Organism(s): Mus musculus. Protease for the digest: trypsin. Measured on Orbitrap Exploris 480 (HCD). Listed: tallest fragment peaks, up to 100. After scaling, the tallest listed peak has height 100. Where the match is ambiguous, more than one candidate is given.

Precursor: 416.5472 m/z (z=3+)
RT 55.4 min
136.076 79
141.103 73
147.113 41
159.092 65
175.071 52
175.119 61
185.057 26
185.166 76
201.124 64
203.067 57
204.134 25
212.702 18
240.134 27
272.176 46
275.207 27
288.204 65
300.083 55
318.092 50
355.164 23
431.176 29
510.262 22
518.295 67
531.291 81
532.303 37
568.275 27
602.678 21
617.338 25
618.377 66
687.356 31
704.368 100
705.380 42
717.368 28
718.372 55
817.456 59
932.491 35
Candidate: IDSDLWNEKK
Match probability: 99%
Other possibilities: n/a
Modified residues: none | Chemical formula: C55H86N14O19 | Error: +0.3 ppm | Matched intensity: 39% | Backbone bonds with an ion: 7 of 9 | From protein: Interferon-gamma-inducible GTPase 10 (Gm12250, Q0GUM3) | Position in protein: 184-193 | Precursor neutral mass: 1246.620 Da | Order not shown by the fragments: I1-D2, N7-E8
Peak identities:
147.113	y1
275.207	y2
518.295	y4
704.368	y5
817.456	y6
932.491	y7
510.262	y8²⁺
431.176	b4
687.356	y5-NH3
201.124	a2
300.083	internal DSD-H2O
318.092	internal DSD
159.092	imm W